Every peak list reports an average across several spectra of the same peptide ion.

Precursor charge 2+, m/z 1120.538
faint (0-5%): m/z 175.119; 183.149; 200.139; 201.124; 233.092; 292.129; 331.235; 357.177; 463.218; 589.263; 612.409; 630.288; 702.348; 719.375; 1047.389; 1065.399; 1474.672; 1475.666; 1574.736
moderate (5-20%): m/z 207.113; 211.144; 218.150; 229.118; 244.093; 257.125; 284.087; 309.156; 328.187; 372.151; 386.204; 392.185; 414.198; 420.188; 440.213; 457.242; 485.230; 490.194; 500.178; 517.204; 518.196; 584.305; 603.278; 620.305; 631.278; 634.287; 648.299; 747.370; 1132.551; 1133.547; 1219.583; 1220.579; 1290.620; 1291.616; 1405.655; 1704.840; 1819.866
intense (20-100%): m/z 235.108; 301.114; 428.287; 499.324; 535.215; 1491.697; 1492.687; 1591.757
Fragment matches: {"218.150": "y2 +AK", "331.235": "y3 +L", "428.287": "y4 +P", "499.324": "y5 +A", "612.409": "y6 +L", "235.108": "b2 +YA", "292.129": "b3 +G", "420.188": "b4 +Q", "535.215": "b5 +D", "648.299": "b6 +I", "747.370": "b7 +V", "200.139": "y2-H2O", "201.124": "y2-NH3", "517.204": "b5-H2O", "630.288": "b6-H2O", "631.278": "b6-NH3", "207.113": "a2", "620.305": "a6", "719.375": "a7", "257.125": "internal AGQ", "301.114": "internal GQD", "328.187": "internal DIV", "357.177": "internal QDI", "372.151": "internal AGQD", "414.198": "internal GQDI"}
Call: YAGQDIVSNASCTTNCLAPLAK (confidence 99%)
Calculated mass: 2239.0613 Da
Backbone bonds with an ion: 11 of 21
From protein: Glyceraldehyde-3-phosphate dehydrogenase A (gapA, P0A9B2)
Residues: 139-160
Organism: Escherichia coli

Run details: The sample derives from Escherichia coli. Fragmentation type: HCD.